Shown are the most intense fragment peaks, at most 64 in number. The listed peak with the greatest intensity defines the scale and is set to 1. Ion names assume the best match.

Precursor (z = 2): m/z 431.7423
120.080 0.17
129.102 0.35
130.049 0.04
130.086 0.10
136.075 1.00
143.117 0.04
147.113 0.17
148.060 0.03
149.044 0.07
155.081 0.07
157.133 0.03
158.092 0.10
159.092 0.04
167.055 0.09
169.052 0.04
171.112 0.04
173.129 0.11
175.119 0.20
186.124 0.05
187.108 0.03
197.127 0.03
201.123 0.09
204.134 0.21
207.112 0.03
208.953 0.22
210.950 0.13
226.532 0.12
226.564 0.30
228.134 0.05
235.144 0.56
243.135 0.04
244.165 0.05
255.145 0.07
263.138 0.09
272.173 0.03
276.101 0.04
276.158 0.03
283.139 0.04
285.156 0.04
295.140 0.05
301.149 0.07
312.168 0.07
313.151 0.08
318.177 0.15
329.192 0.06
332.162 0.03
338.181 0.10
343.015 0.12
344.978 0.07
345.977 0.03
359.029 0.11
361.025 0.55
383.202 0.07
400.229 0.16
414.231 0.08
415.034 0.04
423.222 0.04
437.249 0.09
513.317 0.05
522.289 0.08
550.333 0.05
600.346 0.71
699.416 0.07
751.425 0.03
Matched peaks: imm. Y = 136.075, int(GP) = 155.081, y1-17 = 158.092, int(SI-28) = 173.129, y1 = 175.119, int(VS) = 187.108, int(SI) = 201.123, a2 = 235.144, y2-17 = 255.145, b2 = 263.138, y2 = 272.173, y3-17 = 312.168, y3 = 329.192, b3-18 = 332.162, y4-17 = 383.202, y4 = 400.229, y5 = 513.317, y6 = 600.346, y7 = 699.416
Likeliest peptide: YVSIAGPR (almost certain, 99%)
Modified residues: none | Chemical formula: C39H63N11O11 | Precursor error: -0.9 ppm | Cleavages seen: 7 of 7 | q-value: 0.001 | From protein: Glycosidase (CBS1_06360, A0ABX5QS93) | Protein positions: 172-179 | Organism: Fervidobacterium changbaicum | Neutral mass: 861.470 Da | Specificity: one end was not made by the enzyme | Order not fixed by the main ion series: none

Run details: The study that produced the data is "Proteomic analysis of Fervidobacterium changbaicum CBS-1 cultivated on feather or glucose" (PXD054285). Sample: Fervidobacterium changbaicum. Sample details: strain: CBS-1; genome: CP026721. The enzyme used for digestion was trypsin. Data were collected on Orbitrap Exploris 480.